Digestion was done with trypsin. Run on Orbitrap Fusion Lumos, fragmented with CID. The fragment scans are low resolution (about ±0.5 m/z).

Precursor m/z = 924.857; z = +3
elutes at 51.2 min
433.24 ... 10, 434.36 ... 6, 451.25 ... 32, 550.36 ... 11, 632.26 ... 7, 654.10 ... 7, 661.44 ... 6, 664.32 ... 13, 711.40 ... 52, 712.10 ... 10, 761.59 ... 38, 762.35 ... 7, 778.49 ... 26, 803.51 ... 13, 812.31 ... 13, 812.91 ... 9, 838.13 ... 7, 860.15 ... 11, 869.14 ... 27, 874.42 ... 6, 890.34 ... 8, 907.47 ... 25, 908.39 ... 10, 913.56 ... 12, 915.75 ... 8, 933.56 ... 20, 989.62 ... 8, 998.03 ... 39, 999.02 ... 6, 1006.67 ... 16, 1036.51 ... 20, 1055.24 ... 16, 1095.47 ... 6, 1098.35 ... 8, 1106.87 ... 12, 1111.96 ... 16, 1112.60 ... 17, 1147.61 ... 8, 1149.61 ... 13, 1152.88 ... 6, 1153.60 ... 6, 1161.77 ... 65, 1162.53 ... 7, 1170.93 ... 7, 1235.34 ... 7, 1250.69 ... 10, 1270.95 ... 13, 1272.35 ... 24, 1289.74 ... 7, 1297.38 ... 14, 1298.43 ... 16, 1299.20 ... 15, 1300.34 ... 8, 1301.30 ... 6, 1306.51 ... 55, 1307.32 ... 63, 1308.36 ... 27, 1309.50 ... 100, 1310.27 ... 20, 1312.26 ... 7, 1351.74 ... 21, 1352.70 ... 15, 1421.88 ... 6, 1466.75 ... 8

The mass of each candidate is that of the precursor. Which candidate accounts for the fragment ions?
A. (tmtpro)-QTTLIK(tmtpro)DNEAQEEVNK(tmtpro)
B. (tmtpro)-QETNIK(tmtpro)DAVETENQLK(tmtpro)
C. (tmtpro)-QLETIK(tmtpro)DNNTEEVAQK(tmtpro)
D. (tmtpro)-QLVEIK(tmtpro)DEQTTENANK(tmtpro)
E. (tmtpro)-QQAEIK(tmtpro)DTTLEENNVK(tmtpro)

Which one? E, (tmtpro)-QQAEIK(tmtpro)DTTLEENNVK(tmtpro). Count the b and y ions that match: 8 for A, 10 for B, 6 for C, 4 for D and 28 for E.

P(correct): 99%
Explained peaks: 451.25 is y(1) +K(tmtpro) | 550.36 is y(2) +V | 664.32 is y(3) +N | 778.49 is y(4) +N | 907.47 is y(5) +E | 1036.51 is y(6) +E | 1149.61 is y(7) +L | 1250.69 is y(8) +T | 1351.74 is y(9) +T | 1466.75 is y(10) +D | 1006.67 is y(12)²⁺ +IK(tmtpro) | 1106.87 is y(14)²⁺ +AE | 433.24 is b(1) +(tmtpro)-Q | 632.26 is b(3) +QA | 874.42 is b(5) +EI | 654.10 is b(6)²⁺ +K(tmtpro) | 1421.88 is b(7) +D | 711.40 is b(7)²⁺ | 812.31 is b(9)²⁺ +TT | 869.14 is b(10)²⁺ +L | 933.56 is b(11)²⁺ +E | 998.03 is b(12)²⁺ +E | 1055.24 is b(13)²⁺ +N | 1111.96 is b(14)²⁺ +N | 1161.77 is b(15)²⁺ +V | 1289.74 is b(6)-NH3 | 803.51 is b(9)-H2O²⁺ | 860.15 is b(10)-H2O²⁺ | 908.39 is y(5)+i | 1352.70 is y(9)+i